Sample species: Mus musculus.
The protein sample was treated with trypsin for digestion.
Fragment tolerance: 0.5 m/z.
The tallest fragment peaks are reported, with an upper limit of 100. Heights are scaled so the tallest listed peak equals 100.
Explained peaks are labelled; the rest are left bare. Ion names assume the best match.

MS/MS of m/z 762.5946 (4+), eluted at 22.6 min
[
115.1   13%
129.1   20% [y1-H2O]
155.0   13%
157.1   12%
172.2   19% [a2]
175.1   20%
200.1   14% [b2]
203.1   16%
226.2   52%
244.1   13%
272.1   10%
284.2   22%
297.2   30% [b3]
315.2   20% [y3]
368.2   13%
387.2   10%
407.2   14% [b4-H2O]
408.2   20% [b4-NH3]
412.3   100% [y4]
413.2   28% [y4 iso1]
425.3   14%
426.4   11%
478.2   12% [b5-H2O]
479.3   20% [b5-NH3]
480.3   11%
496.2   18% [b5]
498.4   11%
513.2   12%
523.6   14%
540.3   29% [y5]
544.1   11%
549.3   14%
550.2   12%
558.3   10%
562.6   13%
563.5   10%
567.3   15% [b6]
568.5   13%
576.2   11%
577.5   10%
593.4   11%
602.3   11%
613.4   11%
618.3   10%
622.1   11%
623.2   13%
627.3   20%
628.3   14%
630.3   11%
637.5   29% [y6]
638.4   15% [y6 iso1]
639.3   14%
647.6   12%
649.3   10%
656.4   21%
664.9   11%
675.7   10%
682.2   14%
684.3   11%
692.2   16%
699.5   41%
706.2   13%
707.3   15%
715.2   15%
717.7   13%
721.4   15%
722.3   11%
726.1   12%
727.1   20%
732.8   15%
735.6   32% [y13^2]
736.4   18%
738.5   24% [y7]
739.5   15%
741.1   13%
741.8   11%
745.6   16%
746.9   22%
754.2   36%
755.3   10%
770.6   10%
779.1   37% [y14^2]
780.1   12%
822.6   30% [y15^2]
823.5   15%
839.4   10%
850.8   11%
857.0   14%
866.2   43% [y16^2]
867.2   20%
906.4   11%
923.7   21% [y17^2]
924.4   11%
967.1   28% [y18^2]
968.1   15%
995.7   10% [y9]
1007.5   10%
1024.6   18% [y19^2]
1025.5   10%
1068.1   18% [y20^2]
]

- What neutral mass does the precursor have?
  In daltons, 3046.349, from (m/z − 1.00728) × 4.

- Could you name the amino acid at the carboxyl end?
  Lysine, i.e. K.

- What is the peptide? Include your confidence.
  QAPQAAGDSSSDSDSSSSEEEEKTPKPPAK (0.99)

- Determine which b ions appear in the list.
  b2, b3, b5 and b6.

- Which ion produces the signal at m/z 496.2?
  m/z 496.2 is labelled b5, which refers to the first 5 residues (QAPQA), charge 1+.

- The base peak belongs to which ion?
  Assignment for m/z 412.3: y4, i.e. the last 4 residues (PPAK), charge 1+.